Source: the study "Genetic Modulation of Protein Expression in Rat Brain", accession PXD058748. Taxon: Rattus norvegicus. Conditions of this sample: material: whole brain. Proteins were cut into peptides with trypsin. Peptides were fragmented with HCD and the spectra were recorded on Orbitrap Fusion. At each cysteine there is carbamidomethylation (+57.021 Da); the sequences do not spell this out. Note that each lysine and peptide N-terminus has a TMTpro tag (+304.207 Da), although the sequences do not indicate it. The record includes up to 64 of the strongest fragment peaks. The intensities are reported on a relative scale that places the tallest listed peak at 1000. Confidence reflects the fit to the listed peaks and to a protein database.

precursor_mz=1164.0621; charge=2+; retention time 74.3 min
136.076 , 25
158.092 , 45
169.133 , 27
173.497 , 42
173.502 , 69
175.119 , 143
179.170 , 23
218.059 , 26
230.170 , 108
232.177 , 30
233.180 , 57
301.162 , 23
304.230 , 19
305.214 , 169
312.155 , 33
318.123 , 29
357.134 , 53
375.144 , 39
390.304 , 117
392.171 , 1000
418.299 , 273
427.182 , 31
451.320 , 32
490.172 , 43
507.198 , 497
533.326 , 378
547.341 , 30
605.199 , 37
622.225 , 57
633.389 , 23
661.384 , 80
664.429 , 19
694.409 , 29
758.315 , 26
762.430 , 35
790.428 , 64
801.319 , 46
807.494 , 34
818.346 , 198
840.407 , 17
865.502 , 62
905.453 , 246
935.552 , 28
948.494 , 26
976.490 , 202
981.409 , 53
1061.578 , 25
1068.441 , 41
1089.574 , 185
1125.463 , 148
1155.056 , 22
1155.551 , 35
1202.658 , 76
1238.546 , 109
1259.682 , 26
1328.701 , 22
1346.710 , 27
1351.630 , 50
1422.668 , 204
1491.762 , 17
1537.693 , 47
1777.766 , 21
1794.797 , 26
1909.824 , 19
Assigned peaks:
175.119  y_1
392.171  y_3
507.198  y_4
622.225  y_5
818.346  y_7
981.409  y_8
1068.441  y_9
1125.463  y_10
1238.546  y_11
1351.630  y_12
1422.668  y_13
1537.693  y_14
1794.797  y_16
1909.824  y_17
418.299  b_1
533.326  b_2
661.384  b_3
790.428  b_4
905.453  b_5
976.490  b_6
1089.574  b_7
1202.658  b_8
1259.682  b_9
1346.710  b_10
158.092  y_1-17
318.123  y_2-17
375.144  y_3-17
490.172  y_4-17
605.199  y_5-17
801.319  y_7-17
1777.766  y_16-17
1328.701  b_10-18
1491.762  b_11-18
390.304  a_1
633.389  a_3
762.430  a_4
948.494  a_6
1061.578  a_7
1155.056  parent-18^2+
1155.551  parent-17^2+
218.059  int. GC
312.155  int. PVD
427.182  int. PVDD
136.076  imm. Y
305.214  intact tag
Interpretation: LDQEDALLGSYPVDDGCR [almost certain]
Mods: only the fixed ones; Formula: C92[13C]7H156N24[15N]2O36S; Cleavages seen: 15 of 17; Protein: Tubulin-folding cofactor B (Tbcb, Q1RP74); Residues: 67-84; Measured neutral mass: 2326.110 Da